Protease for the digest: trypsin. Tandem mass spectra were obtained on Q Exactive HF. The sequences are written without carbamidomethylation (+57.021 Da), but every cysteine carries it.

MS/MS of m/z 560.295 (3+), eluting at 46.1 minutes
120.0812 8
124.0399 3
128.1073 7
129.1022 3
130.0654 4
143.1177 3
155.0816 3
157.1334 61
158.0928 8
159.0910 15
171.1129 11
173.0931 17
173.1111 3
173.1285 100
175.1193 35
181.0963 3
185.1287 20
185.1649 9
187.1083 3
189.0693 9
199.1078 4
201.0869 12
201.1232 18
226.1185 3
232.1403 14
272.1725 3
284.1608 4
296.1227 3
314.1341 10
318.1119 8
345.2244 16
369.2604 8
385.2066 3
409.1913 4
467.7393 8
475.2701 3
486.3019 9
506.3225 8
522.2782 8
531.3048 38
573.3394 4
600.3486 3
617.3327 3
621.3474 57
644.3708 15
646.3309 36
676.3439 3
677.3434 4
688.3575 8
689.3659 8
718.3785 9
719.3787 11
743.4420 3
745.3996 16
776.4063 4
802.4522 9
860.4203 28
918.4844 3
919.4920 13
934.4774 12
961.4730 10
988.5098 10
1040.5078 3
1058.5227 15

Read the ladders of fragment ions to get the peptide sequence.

Precursor m/z = 560.295, charge = 3+, neutral mass = 1677.863 Da.

y fragments, read from the C-terminus, starting with one water and one proton (19.018):
y1 175.1193: +156.1015 = R
y2 232.1403: +57.0210 = G
y3 345.2244: +113.0841 = L/I
y4 531.3048: +186.0804 = W
y5 646.3309: +115.0261 = D
y6 745.3996: +99.0687 = V
y7 860.4203: +115.0207 = D
y8 961.4730: +101.0527 = T
y9 1058.5227: +97.0497 = P
Gap from the last y ion to MH+: 620.35 = an unassigned stretch

b series, N-terminal end first, starting from the mass of a proton (1.007):
b(n) 369.2604: +368.2531 = an unassigned stretch
b(n) 506.3225: +137.0621 = H
b(n) 621.3474: +115.0249 = D
b(n) 934.4774: +313.1300 = an unassigned stretch

What the steps support is [368.2531]HDPTDVDWLGR; they leave the rest open. Each L may be isoleucine.

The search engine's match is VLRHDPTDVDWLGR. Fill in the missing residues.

368.2531 Da is VLR, whose residues add up to 368.254.
Total: 1677.859 Da calculated, 1677.863 Da from the precursor.

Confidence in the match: confident, 99%
Annotation:
143.1177	int LG-28
158.0928	y1-17
159.0910	imm(W)
171.1129	int LG
175.1193	y1
181.0963	int PT-18
185.1649	a2
199.1078	int PT
232.1403	y2
296.1227	int DPT-18
314.1341	int DPT
345.2244	y3
369.2604	b3
409.1913	int RHD
467.7393	b8^2
506.3225	b4
522.2782	int LRHD
531.3048	y4
621.3474	b5
646.3309	y5
745.3996	y6
860.4203	y7
934.4774	b8
961.4730	y8
1040.5078	y9-18
1058.5227	y9